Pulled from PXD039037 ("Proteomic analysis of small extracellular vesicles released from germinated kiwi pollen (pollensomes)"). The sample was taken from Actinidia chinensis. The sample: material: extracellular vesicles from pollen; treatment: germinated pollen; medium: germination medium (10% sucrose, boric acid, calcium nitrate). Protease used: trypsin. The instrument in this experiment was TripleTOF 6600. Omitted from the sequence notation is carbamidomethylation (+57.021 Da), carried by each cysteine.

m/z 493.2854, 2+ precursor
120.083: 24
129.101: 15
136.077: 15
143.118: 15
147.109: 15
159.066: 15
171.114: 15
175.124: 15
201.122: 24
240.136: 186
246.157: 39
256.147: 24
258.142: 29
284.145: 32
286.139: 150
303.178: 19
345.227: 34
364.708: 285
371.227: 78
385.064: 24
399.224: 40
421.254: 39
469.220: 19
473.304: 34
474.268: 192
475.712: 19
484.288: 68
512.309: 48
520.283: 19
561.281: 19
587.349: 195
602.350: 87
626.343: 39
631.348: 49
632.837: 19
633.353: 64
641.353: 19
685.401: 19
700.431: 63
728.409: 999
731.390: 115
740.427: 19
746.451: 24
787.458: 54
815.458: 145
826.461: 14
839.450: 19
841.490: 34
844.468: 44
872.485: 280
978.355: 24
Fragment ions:
ion	m/z
y2	246.157
y3	345.227
y4	474.268
y5	587.349
y6	700.431
y7	815.458
y8	872.485
b2	171.114
b3	286.139
b4	399.224
b5	512.309
b6	641.353
b7	740.427
a2	143.118
a3	258.142
precursor-H2O++	484.288
Putative IDs:
  LGDLLEVAR (confidence 0.99)
Modifications: none
Chemical formula: C43H76N12O14
Intensity explained: 35%
Bond coverage: 7 of 8
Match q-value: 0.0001
Taxon: Actinidia chinensis
Likely also present: LKEYVLEELNVK [z=3] - b3 371.227, y5 602.350, y6 731.390, b6 746.451